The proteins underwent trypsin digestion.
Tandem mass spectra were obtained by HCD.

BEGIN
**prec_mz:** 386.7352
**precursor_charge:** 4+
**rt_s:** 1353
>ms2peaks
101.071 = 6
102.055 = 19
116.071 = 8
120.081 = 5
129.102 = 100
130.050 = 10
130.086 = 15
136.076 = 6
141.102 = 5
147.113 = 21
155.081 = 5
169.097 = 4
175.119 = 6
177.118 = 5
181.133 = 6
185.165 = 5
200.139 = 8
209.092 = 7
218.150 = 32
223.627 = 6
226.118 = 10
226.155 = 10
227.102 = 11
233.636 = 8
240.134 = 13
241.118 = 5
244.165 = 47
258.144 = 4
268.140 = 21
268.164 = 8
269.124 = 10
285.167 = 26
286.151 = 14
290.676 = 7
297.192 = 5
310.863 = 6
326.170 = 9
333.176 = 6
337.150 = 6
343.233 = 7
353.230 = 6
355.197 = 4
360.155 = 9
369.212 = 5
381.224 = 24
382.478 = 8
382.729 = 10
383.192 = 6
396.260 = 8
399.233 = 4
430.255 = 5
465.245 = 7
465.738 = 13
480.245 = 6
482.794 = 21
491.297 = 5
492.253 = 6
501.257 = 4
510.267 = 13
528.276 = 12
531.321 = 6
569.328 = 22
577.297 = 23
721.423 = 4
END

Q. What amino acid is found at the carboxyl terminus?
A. Lysine, i.e. K.

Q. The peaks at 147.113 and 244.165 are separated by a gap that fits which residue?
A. Peak-to-peak difference 97.052; matches proline (P), residue mass 97.053.

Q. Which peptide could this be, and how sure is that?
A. {"KEKPPPAKVPEVPK": "99%"}

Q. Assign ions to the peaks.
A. 147.113 -> y1 | 244.165 -> y2 | 343.233 -> y3 | 569.328 -> y5 | 285.167 -> y5²⁺ | 482.794 -> y9²⁺ | 531.321 -> y10²⁺ | 258.144 -> b2 | 290.676 -> b5²⁺ | 129.102 -> y1-H2O | 130.086 -> y1-NH3 | 226.155 -> y2-H2O | 240.134 -> b2-H2O | 241.118 -> b2-NH3 | 369.212 -> b3-NH3 | 233.636 -> b4-NH3²⁺ | 430.255 -> b8-NH3²⁺ | 382.478 -> p-NH3⁴⁺ | 297.192 -> internal-PAK | 326.170 -> internal-VPE | 355.197 -> internal-EKP | 396.260 -> internal-PAKV | 491.297 -> internal-PPPAK | 102.055 -> imm E | 382.729 -> p-NH3⁴⁺+i
Another precursor seems to contribute: ERIEAQNKPFDAK (4+, m/z 387.21): 218.150 -> y2 | 286.151 -> b2 | 333.176 -> y3 | 399.233 -> b3 | 480.245 -> y4 | 528.276 -> b4 | 577.297 -> y5